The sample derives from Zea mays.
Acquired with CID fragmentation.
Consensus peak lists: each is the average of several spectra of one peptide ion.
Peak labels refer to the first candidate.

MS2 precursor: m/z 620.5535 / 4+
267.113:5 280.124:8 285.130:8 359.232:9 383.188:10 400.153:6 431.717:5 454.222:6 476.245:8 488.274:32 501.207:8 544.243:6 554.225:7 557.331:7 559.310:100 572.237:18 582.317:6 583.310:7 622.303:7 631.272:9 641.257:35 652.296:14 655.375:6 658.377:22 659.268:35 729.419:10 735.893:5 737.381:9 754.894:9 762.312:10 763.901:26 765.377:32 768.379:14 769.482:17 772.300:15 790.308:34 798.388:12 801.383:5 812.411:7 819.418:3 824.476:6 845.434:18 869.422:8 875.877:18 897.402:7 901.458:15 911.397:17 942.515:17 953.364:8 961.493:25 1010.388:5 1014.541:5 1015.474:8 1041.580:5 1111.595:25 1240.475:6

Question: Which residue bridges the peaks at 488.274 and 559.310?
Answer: Between the peaks lies a gap of 71.036, matching alanine (A), for which the residue mass is 71.037.

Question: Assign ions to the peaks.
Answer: b2 (285.130); y3 (359.232); internal-PLGD (383.188); b3 (400.153); internal-PLGDA (454.222); y4 (488.274); b4 (501.207); a5 (544.243); b5-H2O (554.225); y5 (559.310); b5 (572.237); a6 (631.272); b6-H2O (641.257); y6 (658.377); b6 (659.268); y7 (729.419); y15-H2O 2+ (754.894); a7 (762.312); y15 2+ (763.901); b7-H2O (772.300); b7 (790.308); y16 2+ (845.434); b16 2+ (875.877); y9 (901.458); b17 2+ (911.397); b8 (953.364); b9 (1010.388); y10 (1014.541); y11 (1111.595); b11 (1240.475)

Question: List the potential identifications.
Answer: HFDTASMYGTEKPLGDAVAEALR - 99%

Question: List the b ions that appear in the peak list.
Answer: b2, b3, b4, b5, b6, b7, b8, b9, b11, b16 and b17.

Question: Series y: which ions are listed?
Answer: y3, y4, y5, y6, y7, y9, y10, y11, y15 and y16.

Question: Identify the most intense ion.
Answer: Ion y5 is the peak at m/z 559.310: the last 5 residues (AEALR), charge 1+.